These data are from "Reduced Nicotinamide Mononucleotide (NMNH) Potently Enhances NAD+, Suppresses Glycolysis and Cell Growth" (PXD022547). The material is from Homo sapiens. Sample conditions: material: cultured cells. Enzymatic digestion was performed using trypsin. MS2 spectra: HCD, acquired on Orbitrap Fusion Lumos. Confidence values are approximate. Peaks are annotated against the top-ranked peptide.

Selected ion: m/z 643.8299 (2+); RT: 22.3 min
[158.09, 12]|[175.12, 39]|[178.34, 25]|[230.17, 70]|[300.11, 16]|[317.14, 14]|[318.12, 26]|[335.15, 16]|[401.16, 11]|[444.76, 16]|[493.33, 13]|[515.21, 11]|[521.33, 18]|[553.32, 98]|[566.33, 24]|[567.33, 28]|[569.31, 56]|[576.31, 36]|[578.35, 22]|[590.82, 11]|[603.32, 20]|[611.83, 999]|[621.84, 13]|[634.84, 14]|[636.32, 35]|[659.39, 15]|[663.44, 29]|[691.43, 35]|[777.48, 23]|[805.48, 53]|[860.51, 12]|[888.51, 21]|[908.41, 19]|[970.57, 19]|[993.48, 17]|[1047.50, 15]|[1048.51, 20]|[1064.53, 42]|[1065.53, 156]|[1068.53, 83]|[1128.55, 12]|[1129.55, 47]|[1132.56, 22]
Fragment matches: 175.12 = y1+, 335.15 = y2+, 521.33 = b2+, 578.35 = b3+, 691.43 = b4+, 805.48 = b5+, 158.09 = y1-NH3+, 317.14 = y2-H2O+, 318.12 = y2-NH3+, 888.51 = b6-CH4SO+, 493.33 = a2+, 663.44 = a4+, 777.48 = a5+, 611.83 = p-CH4SO++, 230.17 = intact tag
Top hit: K[TMT6plex]YGLNM[Oxidation]C[Carbamidomethyl]R
Assignment confidence: tentative
Lower-ranked matches: [TMT6plex]-KYGLNM[Oxidation]C[Carbamidomethyl]R, speculative
The peaks do not settle the modification site.
Precursor neutral mass: 1285.645 Da